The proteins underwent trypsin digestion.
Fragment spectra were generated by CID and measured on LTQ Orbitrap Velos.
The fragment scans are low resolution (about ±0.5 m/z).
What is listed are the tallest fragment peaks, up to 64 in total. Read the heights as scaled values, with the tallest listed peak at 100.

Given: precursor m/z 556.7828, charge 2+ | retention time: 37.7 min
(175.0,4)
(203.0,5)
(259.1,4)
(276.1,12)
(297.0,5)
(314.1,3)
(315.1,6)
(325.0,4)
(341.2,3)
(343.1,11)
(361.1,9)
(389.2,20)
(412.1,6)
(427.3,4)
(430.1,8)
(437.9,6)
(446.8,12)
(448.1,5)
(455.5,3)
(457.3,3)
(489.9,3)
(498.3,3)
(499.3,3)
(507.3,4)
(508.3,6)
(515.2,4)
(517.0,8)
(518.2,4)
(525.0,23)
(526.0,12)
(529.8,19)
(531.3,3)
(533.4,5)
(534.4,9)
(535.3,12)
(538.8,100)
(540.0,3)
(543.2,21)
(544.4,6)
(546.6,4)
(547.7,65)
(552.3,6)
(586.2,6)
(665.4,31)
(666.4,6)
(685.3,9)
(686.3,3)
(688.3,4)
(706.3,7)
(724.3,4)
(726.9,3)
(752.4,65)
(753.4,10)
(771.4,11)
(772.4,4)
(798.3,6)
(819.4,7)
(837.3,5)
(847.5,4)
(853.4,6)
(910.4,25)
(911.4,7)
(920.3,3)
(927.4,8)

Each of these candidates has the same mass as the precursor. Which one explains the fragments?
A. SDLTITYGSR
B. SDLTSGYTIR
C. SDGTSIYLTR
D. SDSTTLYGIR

C, that is, SDGTSIYLTR. Match counts for b and y ions: 5 for A, 7 for B, 15 for C and 6 for D.

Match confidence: 0.99
Explained peaks:
* 752.4 = y6+
* 547.7 = precursor-H2O++
* 665.4 = y5+
* 910.4 = y8+
* 543.2 = b6-H2O+
* 389.2 = y3+
* 446.8 = y8-H2O++
* 276.1 = y2+
* 535.3 = y4-NH3+
* 343.1 = b4-H2O+
* 753.4 = y6+ iso1
* 361.1 = b4+
* 430.1 = b5-H2O+
* 706.3 = b7-H2O+
* 819.4 = b8-H2O+
* 911.4 = y8+ iso1
* 853.4 = y7+
* 552.3 = y4+
* 544.4 = b6-H2O+ iso1
* 666.4 = y5+ iso1
* 203.0 = b2+
* 448.1 = b5+
* 837.3 = b8+
* 724.3 = b7+
* 259.1 = y2-NH3+
* 920.3 = b9-H2O+